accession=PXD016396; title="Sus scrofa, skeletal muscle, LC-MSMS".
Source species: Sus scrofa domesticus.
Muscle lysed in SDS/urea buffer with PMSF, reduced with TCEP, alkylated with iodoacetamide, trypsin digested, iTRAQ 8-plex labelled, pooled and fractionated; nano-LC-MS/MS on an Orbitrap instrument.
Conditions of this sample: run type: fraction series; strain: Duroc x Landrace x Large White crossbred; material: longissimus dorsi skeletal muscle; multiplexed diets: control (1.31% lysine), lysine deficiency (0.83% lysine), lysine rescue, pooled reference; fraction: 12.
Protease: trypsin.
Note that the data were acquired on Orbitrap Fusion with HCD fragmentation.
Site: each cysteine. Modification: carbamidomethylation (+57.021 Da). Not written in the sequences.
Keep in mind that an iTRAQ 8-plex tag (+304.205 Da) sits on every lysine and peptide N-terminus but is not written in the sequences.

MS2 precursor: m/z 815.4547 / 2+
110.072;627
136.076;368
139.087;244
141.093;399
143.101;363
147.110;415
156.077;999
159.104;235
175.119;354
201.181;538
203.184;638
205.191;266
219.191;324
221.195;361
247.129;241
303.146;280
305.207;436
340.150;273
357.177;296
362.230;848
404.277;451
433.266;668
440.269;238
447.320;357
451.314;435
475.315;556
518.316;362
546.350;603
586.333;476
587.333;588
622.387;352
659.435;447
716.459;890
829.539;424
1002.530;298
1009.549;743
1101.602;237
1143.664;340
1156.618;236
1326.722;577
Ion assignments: 156.077 (y1 +H), 303.146 (y2 +F), 404.277 (b1 +V), 518.316 (b2 +N), 1002.530 (b7), 1101.602 (b8 +V), 110.072 (Imm-H)
Sequence: VNPCIGGVILFH [99%]
Mods: only the fixed ones | Theoretical neutral mass: 1628.9015 Da | Error: -4.1 ppm | Cleavages seen: 6 of 11 | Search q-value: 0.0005 | Neutral mass: 1628.895 Da | Peptide ends: one end was not made by the enzyme